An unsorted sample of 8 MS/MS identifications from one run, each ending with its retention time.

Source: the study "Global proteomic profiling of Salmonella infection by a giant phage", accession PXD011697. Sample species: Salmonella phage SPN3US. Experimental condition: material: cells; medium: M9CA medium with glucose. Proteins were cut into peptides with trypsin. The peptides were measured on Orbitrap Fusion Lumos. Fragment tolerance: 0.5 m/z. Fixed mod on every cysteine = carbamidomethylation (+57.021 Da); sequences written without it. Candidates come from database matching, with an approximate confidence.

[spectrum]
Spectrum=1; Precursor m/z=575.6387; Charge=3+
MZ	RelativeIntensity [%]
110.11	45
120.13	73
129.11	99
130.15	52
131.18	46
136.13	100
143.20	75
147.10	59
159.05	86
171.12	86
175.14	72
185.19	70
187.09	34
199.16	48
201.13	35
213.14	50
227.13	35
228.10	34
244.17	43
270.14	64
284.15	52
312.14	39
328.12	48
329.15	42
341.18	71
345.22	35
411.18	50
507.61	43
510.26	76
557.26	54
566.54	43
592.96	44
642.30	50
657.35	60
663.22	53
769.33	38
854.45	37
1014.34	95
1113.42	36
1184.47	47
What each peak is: y1 +K 147.10; y3 +VV 345.22; y7 854.45; y8 +C 1014.34; y8²⁺ 507.61; y9 +V 1113.42; y9²⁺ 557.26; y10 +A 1184.47; y10²⁺ 592.96; y11²⁺ +V 642.30; b2 +TG 159.05; y1-H2O 129.11; a3 244.17; immonium H 110.11
Sequence: TGLGLVAVCDEQHVVK
Confidence: 0.99
Other contenders: none found
Recorded at 54.1 min

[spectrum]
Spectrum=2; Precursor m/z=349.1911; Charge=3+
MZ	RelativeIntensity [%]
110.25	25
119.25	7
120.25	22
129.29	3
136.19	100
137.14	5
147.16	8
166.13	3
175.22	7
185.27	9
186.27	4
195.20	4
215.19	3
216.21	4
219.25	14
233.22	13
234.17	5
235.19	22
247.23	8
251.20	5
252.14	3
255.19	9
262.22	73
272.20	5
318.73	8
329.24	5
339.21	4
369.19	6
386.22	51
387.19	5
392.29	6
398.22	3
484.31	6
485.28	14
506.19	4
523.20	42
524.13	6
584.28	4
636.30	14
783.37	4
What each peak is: y2 +PR 272.20; y3 +G 329.24; y4 +G 386.22; y6 +IH 636.30; y6²⁺ 318.73; y7 +F 783.37; y2-NH3 255.19; y4-NH3²⁺ 185.27; a2 235.19; y5²⁺ or b4²⁺ 262.22; y5 or b4 523.20; immonium Y 136.19; y4 isotope 387.19
Sequence: YVFIHGGPR
Confidence: 0.99
Other contenders: none found
Recorded at 43.2 min

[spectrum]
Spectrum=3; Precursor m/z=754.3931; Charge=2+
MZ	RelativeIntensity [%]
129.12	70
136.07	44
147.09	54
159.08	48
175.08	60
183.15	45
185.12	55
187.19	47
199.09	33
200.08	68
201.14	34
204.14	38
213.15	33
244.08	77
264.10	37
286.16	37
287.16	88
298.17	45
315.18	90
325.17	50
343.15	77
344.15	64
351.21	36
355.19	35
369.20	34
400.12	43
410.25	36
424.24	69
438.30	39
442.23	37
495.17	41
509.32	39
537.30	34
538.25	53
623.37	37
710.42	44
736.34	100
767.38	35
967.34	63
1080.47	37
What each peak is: y1 +K 147.09; y2 +G 204.14; y4 +GY 424.24; y5 +N 538.25; y7 +TQ 767.38; y9 +TV 967.34; y10 +L 1080.47; b2 +GE 187.19; b3 +G 244.08; b4 +A 315.18; y1-H2O 129.12; a2 159.08; a4 287.16; immonium Y 136.07
Sequence: GEGAILTVTQNGYGK
Confidence: 0.99
Other contenders: none found
Recorded at 52.2 min

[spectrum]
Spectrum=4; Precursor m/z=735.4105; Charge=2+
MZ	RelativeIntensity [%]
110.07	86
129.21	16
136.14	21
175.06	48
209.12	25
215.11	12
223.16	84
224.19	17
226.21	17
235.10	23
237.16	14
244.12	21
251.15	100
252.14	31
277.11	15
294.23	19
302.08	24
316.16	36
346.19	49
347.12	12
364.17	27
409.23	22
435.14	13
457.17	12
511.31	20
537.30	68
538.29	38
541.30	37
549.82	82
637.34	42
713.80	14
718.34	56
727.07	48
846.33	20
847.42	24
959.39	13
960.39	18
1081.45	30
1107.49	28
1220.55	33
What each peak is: y2 +PK 244.12; y4 +HR 537.30; y7 +GHD 846.33; y8 +I 959.39; b2 +HL 251.15; b3 +I 364.17; b4 +F 511.31; y1-H2O 129.21; y2-H2O 226.21; b3-H2O 346.19; a2 223.16
Sequence: HLIFIGHDHRPK
Confidence: 0.99
Other contenders: none found
Recorded at 37.2 min

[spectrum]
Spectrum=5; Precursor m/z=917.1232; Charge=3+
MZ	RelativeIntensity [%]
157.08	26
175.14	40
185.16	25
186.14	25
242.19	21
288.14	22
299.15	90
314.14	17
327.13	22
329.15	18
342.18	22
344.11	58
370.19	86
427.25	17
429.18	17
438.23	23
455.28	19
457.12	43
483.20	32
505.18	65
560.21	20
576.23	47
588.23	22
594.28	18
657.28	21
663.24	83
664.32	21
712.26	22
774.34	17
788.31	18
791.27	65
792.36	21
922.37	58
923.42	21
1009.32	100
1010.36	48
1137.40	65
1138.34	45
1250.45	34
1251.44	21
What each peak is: y1 +R 175.14; y2 +L 288.14; y4 +GC 505.18; y5 +A 576.23; y6 +S 663.24; y7 +Q 791.27; y8 +M 922.37; y9 +S 1009.32; y10 +Q 1137.40; y11 +L 1250.45; b2 +AL 185.16; b3 +N 299.15; b4 +A 370.19; b5 +L 483.20; b5²⁺ 242.19; b8 +GAT 712.26; y7-NH3 774.34; b7-NH3 594.28; a2 157.08; a4 342.18; y6 isotope 664.32; y9 isotope 1010.36; y10 isotope 1138.34; y11 isotope 1251.44
Sequence: ALNALGATPMDLMSILQSMQSAGCLR
Confidence: 0.99
Other contenders: none found
Recorded at 122.1 min

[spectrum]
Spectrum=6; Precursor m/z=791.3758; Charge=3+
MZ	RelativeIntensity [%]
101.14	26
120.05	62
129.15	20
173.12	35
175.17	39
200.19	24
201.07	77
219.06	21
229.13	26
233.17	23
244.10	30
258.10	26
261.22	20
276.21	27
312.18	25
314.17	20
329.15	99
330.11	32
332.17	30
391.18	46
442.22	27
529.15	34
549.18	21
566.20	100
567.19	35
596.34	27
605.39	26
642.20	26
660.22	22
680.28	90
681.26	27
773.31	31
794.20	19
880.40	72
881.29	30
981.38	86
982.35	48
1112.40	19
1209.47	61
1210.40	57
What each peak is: y1 +R 175.17; y4 +PYM 566.20; y5 +N 680.28; y7 +SL 880.40; y8 +T 981.38; y9 +M 1112.40; y10 +P 1209.47; y10²⁺ 605.39; b2 +AE 201.07; b2²⁺ 101.14; b3 +Q 329.15; b4 +I 442.22; b5 +S 529.15; b6 +M 660.22; b7 +I 773.31; y4-NH3 549.18; y10-H2O²⁺ 596.34; b6-H2O 642.20; a2 173.12; immonium F 120.05; y4 isotope 567.19; y5 isotope 681.26; y7 isotope 881.29; y8 isotope 982.35; y10 isotope 1210.40
Sequence: AEQISMIFQDPMTSLNPYMR
Confidence: 0.99
Other contenders: none found
Recorded at 95.5 min

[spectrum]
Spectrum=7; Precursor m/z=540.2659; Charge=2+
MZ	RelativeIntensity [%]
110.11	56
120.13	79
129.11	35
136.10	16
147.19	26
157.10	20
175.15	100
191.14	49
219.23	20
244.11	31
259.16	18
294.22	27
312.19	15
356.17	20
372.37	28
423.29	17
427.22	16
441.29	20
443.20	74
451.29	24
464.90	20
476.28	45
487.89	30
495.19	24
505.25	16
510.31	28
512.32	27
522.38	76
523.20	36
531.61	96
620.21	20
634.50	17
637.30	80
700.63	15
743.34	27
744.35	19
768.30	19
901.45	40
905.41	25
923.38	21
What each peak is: y1 +R 175.15; y2 +H 312.19; y3 +M 443.20; y7 923.38; b3 +RFF 451.29; b4 +A 522.38; b5 +D 637.30; b6 +M 768.30; b7 +H 905.41; y1-H2O 157.10; y2-H2O 294.22; b4-NH3 505.25; b5-NH3 620.21; a1 129.11; a3 423.29; prec-H2O²⁺ 531.61; immonium H 110.11; immonium F 120.13
Sequence: RFFADMHR
Confidence: 0.99
Other contenders: none found
Recorded at 36.5 min

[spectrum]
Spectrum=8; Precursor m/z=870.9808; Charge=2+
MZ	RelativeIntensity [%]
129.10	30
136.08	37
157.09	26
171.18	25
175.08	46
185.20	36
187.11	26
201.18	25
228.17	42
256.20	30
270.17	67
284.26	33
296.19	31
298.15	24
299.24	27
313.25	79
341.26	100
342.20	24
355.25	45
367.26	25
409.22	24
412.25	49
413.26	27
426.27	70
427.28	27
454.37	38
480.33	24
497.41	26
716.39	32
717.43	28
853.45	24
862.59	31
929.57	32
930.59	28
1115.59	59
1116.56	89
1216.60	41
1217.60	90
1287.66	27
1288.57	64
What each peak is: y1 +R 175.08; y6 716.39; y8 +NV 929.57; y10 +GE 1115.59; y11 +T 1216.60; y12 +A 1287.66; b2 +LG 171.18; b3 +V 270.17; b4 +A 341.26; b5 +L 454.37; y1-H2O 157.09; a4 313.25; a5 426.27; a6 497.41
Sequence: LGVALATGENVEEAVIR
Confidence: 0.99
Other contenders: none found
Recorded at 81.1 min